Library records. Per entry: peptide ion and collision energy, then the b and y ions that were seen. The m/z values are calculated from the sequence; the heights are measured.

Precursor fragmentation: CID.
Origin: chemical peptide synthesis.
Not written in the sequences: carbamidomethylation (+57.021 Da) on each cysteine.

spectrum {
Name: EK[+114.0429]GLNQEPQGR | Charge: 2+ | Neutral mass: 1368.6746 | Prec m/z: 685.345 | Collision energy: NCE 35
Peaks
457.252:100% [y4]
998.501:33% [y9]
828.396:27% [y7]
586.294:26% [y5]
714.353:16% [y6]
913.437:14% [b7]
620.823:12% [y10++]
372.188:9% [b2]
232.140:6% [y2]
941.480:4% [y8]
505.749:3% [b8++]
542.293:3% [b4]
656.336:3% [b5]
784.395:3% [b6]
360.199:2% [y3]
429.209:2% [b3]
1138.549:2% [b9]
}

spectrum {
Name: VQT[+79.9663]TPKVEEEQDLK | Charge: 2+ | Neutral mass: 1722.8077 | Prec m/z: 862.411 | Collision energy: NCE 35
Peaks
1214.626:100% [y10]
1315.674:32% [y11]
1464.625:28% [b12]
260.197:22% [y2]
658.341:21% [y11++]
890.410:20% [y7]
632.325:18% [y5]
409.148:13% [b3]
761.368:13% [y6]
989.479:13% [y8]
607.817:12% [y10++]
503.282:11% [y4]
732.816:8% [b12++]
834.412:8% [b7]
375.224:7% [y3]
1092.497:7% [b9]
675.303:6% [b11++]
963.455:6% [b8]
1221.540:6% [b10]
1349.599:6% [b11]
510.196:5% [b4]
812.877:5% [y13++]
559.290:4% [y9++]
735.344:4% [b6]
1117.573:4% [y9]
1577.709:4% [b13]
1496.688:3% [y12]
789.358:2% [b13++]
748.848:1% [y12++]
}

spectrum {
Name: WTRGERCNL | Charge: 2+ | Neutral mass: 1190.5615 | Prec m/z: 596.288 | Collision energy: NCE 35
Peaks
530.741:100% [b8++]
562.277:27% [y4]
748.341:22% [y6]
630.299:16% [b5]
444.235:10% [b3]
393.704:8% [b6++]
473.719:7% [b7++]
452.725:6% [y7++]
503.248:5% [y8++]
501.257:3% [b4]
786.401:3% [b6]
288.134:2% [b2]
406.175:2% [y3]
691.319:2% [y5]
}

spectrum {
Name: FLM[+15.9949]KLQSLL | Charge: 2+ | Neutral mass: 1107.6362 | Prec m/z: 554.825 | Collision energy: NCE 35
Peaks
489.278:100% [b8++]
848.491:62% [y7]
481.291:49% [y8++]
777.433:45% [b6]
701.456:22% [y6]
864.465:18% [b7]
408.195:17% [b3]
261.160:16% [b2]
432.736:14% [b7++]
649.374:14% [b5]
424.749:12% [y7++]
332.218:11% [y3]
977.549:10% [b8]
460.277:9% [y4]
536.290:8% [b4]
245.186:7% [y2]
389.220:7% [b6++]
573.361:3% [y5]
961.575:2% [y8]
}

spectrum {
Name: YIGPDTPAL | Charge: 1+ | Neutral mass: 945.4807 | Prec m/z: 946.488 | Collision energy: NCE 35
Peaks
670.341:100% [y7]
815.393:47% [b8]
647.304:31% [b6]
613.319:25% [y6]
300.192:12% [y3]
744.356:9% [b7]
401.239:6% [y4]
516.266:5% [y5]
546.256:4% [b5]
783.425:3% [y8]
431.229:1% [b4]
}

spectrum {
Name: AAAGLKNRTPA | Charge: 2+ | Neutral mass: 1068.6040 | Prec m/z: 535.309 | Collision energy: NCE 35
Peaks
464.272:100% [y9++]
499.791:90% [y10++]
442.259:75% [b9++]
428.754:67% [y8++]
558.299:63% [y5]
686.394:57% [y6]
490.785:55% [b10++]
187.108:49% [y2]
883.511:37% [b9]
400.243:33% [y7++]
384.224:20% [b5]
856.500:16% [y8]
444.257:14% [y4]
512.319:14% [b6]
782.463:14% [b8]
391.735:12% [b8++]
343.701:10% [y6++]
799.478:10% [y7]
271.140:8% [b4]
927.537:8% [y9]
214.119:6% [b3]
288.155:6% [y3]
313.685:4% [b7++]
626.362:4% [b7]
}

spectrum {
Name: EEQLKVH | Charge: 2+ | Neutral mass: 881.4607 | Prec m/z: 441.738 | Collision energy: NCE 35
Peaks
156.077:100% [y1]
364.203:88% [b6++]
383.240:88% [y3]
727.398:72% [b6]
624.383:69% [y5]
496.324:68% [y4]
255.145:47% [y2]
377.216:38% [y6++]
312.695:32% [y5++]
259.092:18% [b2]
387.151:15% [b3]
500.235:15% [b4]
628.330:15% [b5]
314.669:1% [b5++]
}

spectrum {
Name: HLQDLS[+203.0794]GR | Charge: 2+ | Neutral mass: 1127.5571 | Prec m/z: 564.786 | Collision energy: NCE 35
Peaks
878.421:100% [y6]
251.150:59% [b2]
494.236:32% [b4]
635.336:32% [y4]
991.505:20% [y7]
750.363:19% [y5]
607.320:6% [b5]
522.252:5% [y3]
379.209:4% [b3]
232.140:2% [y2]
897.431:2% [b6]
496.256:1% [y7++]
}

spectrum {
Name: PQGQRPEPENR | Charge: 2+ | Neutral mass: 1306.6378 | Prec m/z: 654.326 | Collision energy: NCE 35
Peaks
793.395:100% [b7]
1019.490:86% [b9]
515.257:80% [y4]
289.162:57% [y2]
741.353:25% [y6]
567.300:20% [b5]
1133.533:15% [b10]
541.771:8% [y9++]
664.353:8% [b6]
226.119:7% [b2]
449.230:5% [y7++]
605.800:5% [y10++]
411.199:4% [b4]
897.454:4% [y7]
1082.534:4% [y9]
284.154:2% [b5++]
397.201:1% [b7++]
}

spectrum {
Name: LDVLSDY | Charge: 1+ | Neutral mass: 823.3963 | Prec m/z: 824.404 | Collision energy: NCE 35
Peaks
643.330:100% [b6]
328.187:45% [b3]
441.271:44% [b4]
528.303:35% [b5]
497.224:24% [y4]
596.293:21% [y5]
297.108:7% [y2]
384.140:6% [y3]
711.320:5% [y6]
}

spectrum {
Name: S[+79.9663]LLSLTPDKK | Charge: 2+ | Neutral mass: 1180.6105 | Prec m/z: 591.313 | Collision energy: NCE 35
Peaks
788.451:100% [y7]
275.208:80% [y2]
451.271:51% [y8++]
394.174:49% [b3]
487.287:48% [y4]
507.813:47% [y9++]
907.417:26% [b8]
701.419:25% [y6]
901.535:14% [y8]
481.206:12% [b4]
281.090:10% [b2]
394.729:10% [y7++]
695.338:9% [b6]
390.235:8% [y3]
1035.512:6% [b9]
792.390:3% [b7]
518.260:1% [b9++]
}

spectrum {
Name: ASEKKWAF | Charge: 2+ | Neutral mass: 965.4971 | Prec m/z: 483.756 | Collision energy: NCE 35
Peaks
401.216:100% [b7++]
448.237:51% [y7++]
801.425:44% [b7]
166.086:37% [y1]
679.393:33% [y5]
237.123:28% [y2]
730.388:26% [b6]
404.721:21% [y6++]
808.435:19% [y6]
365.698:16% [b6++]
551.298:16% [y4]
159.076:12% [b2]
423.203:12% [y3]
544.309:12% [b5]
340.200:5% [y5++]
276.152:2% [y4++]
416.214:2% [b4]
}

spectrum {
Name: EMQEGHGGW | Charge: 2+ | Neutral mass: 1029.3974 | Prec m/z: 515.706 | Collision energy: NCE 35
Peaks
642.263:100% [y6]
385.150:46% [b7++]
205.097:40% [y1]
770.322:25% [y7]
413.661:20% [b8++]
319.140:17% [y3]
826.315:17% [b8]
456.199:12% [y4]
261.090:8% [b2]
451.185:8% [y8++]
389.149:6% [b3]
262.119:5% [y2]
712.272:3% [b6]
769.293:3% [b7]
228.603:2% [y4++]
}

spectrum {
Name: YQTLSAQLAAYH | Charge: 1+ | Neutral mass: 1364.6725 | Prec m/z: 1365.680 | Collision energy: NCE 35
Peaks
1210.610:100% [b11]
1047.547:44% [b10]
1074.558:31% [y10]
860.426:26% [y8]
976.510:25% [b9]
574.298:18% [y5]
773.394:18% [y7]
905.473:14% [b8]
702.357:11% [y6]
973.510:10% [y9]
461.214:8% [y4]
792.389:7% [b7]
664.330:4% [b6]
506.261:3% [b4]
593.293:3% [b5]
390.177:1% [y3]
393.177:1% [b3]
1202.616:1% [y11]
}